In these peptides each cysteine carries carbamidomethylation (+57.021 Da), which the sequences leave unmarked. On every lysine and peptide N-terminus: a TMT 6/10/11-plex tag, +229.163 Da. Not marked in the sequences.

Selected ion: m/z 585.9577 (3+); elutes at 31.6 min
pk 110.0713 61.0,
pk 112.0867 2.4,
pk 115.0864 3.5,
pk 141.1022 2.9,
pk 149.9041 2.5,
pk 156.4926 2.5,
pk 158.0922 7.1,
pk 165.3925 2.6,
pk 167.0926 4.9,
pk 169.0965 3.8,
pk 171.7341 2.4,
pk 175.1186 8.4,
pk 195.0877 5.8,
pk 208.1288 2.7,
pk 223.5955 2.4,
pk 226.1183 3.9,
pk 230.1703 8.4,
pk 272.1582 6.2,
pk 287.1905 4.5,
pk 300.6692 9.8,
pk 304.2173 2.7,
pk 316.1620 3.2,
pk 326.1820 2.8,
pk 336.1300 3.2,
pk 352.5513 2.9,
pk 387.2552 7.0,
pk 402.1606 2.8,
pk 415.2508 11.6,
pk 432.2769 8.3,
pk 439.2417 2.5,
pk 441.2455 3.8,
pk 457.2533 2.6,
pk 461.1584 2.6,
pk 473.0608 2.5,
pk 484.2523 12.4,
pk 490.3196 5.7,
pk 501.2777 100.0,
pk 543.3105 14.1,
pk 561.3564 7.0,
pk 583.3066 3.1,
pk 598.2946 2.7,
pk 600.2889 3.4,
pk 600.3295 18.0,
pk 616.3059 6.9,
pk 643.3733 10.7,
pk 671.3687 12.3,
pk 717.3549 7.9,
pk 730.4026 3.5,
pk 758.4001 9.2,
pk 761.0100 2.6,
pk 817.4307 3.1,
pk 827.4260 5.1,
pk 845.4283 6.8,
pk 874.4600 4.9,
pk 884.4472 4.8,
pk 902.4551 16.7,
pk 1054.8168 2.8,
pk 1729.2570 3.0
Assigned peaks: 110.07 -> immonium H | 112.09 -> immonium R-NH3 | 141.10 -> internal PA-CO | 158.09 -> y(1)-NH3 | 167.09 -> internal GH-CO | 169.10 -> internal PA | 175.12 -> y(1) | 195.09 -> internal GH | 226.12 -> internal PAG | 230.17 -> tag ion | 287.19 -> b(1) | 316.16 -> y(3)-NH3 | 387.26 -> a(2) | 415.25 -> b(2) | 484.25 -> y(5)-NH3 | 501.28 -> y(5) | 543.31 -> b(3) | 583.31 -> b(4)-NH3 | 598.29 -> y(6)-H2O | 600.33 -> b(4) | 616.31 -> y(6) | 643.37 -> a(5) | 671.37 -> b(5) | 717.35 -> y(7) | 730.40 -> a(6) | 758.40 -> b(6) | 827.43 -> b(7)-H2O | 845.43 -> b(7) | 874.46 -> a(8) | 884.45 -> b(8)-H2O | 902.46 -> b(8)
Sequences that fit:
1) GQQGASSGHTDPAGTR (very high, 99%)
PTMs: only the fixed ones; Molecular formula: C67[13C]4H115N24[15N]O27; Share of listed intensity explained: 79%; Bond coverage: 12 of 15; Observed mass: 1754.851 Da; Order taken from the database: P12-T15

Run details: In terms of species, the sample is from Homo sapiens. Conditions of this sample: strain: KKU-055; material: biliary tract cancer cells; extract: whole proteome. Digestion was done with trypsin. MS used: Q Exactive.